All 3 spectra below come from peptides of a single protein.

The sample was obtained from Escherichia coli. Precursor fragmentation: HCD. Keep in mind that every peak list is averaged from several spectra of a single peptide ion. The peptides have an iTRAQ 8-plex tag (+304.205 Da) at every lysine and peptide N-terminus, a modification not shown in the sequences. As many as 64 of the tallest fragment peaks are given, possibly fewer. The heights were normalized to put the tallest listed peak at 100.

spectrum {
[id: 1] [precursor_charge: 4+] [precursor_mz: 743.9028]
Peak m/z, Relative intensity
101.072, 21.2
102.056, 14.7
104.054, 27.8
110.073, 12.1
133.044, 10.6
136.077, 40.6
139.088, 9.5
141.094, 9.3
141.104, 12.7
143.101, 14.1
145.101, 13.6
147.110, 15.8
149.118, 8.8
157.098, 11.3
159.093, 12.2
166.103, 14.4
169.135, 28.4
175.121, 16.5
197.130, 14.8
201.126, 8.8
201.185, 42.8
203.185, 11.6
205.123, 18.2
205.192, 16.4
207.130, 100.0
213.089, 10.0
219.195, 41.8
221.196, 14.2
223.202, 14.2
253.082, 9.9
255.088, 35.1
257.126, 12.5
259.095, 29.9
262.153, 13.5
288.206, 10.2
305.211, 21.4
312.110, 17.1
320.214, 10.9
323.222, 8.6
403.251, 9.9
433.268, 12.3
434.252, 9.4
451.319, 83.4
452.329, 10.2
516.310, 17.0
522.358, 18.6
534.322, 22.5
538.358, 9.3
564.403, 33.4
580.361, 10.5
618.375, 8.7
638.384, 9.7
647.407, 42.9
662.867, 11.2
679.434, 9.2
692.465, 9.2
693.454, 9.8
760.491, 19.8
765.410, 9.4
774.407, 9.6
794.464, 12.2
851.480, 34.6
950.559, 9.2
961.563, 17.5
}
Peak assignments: 101.07 Q immonium; 102.06 E immonium; 104.05 M immonium; 305.21 whole tag; 433.27 b(2); 451.32 y(1); 452.33 y(1) isotope; 516.31 b(3)-18; 534.32 b(3); 564.40 y(2); 647.41 b(4); 679.43 y(3); 760.49 b(5); 794.46 y(4); 851.48 y(5); 950.56 y(6); 961.56 b(8)
Putative IDs:
1) GATLIGSGIETMQQISMVGN[Deamidated]DLK (confident)

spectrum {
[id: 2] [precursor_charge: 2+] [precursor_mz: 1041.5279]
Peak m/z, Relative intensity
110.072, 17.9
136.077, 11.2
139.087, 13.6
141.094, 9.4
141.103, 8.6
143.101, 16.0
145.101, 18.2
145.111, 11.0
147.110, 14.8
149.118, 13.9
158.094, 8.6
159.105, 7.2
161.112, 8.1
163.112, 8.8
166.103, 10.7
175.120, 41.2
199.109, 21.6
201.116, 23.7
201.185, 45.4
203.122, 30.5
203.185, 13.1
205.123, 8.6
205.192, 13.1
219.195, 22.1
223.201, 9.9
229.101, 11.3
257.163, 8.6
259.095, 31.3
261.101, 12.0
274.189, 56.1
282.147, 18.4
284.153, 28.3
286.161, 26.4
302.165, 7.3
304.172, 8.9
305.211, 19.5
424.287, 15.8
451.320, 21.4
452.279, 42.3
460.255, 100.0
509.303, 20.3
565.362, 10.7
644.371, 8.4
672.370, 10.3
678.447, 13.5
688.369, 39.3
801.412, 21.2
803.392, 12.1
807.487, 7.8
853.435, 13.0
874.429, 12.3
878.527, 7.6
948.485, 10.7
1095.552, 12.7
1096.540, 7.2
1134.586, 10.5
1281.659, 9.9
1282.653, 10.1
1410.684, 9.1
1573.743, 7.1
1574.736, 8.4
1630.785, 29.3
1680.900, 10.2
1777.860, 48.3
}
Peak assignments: 136.08 Y immonium; 158.09 y(1)-17; 175.12 y(1); 257.16 y(2)-17; 274.19 y(2); 305.21 whole tag; 424.29 a(1); 452.28 b(1); 460.26 y(4); 509.30 b(2); 644.37 a(3); 672.37 b(3); 688.37 y(6); 801.41 b(4); 803.39 y(7); 874.43 y(8); 948.49 b(5); 1095.55 b(6); 1096.54 b(6) isotope; 1134.59 y(10); 1281.66 y(11); 1282.65 y(11) isotope; 1410.68 y(12); 1573.74 y(13); 1574.74 y(13) isotope; 1630.79 y(14)
Putative IDs:
1) FGYEFFLADLDGEVR (confident)

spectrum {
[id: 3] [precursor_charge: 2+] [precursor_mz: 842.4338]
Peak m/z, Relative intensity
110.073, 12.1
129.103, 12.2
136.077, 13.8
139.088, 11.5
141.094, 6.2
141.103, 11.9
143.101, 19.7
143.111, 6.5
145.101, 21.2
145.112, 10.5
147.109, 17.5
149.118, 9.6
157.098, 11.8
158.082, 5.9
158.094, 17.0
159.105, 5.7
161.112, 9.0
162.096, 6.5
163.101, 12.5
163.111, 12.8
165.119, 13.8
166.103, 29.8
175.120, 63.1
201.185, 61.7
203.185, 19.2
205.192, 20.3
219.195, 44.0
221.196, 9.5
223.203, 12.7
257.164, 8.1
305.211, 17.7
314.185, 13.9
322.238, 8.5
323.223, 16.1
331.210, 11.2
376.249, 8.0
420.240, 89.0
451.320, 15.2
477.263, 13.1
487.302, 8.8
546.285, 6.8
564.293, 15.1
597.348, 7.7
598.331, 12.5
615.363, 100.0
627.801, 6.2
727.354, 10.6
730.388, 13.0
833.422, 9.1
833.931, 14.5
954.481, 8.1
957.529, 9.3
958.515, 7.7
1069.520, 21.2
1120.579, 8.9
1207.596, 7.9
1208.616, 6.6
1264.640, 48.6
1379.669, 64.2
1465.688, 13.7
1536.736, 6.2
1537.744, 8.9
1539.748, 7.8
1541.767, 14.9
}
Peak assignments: 129.10 internal GV-28; 136.08 Y immonium; 157.10 internal GV; 158.09 y(1)-17; 175.12 y(1); 257.16 y(2)-17; 305.21 whole tag; 314.19 y(3)-17; 331.21 y(3); 420.24 b(1); 477.26 b(2); 487.30 y(5); 546.29 b(3)-18; 564.29 b(3); 598.33 y(6)-17; 615.36 y(6); 727.35 b(4); 730.39 y(7); 833.42 precursor-18^2; 833.93 precursor-17^2; 954.48 b(6); 957.53 y(9); 1069.52 b(7); 1120.58 y(10); 1207.60 y(11); 1208.62 y(11) isotope; 1264.64 y(12)
Putative IDs:
1) DGSYNIDQGVGVR (confident)

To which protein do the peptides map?
Metalloprotease TldD (tldD, P0AGG8).

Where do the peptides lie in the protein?
DGSYNIDQGVGVR (57-69), FGYEFFLADLDGEVR (208-222), GATLIGSGIETMQQISMVGNDLK (424-446).

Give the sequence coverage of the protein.
A total of 51 of 481 residues (11%).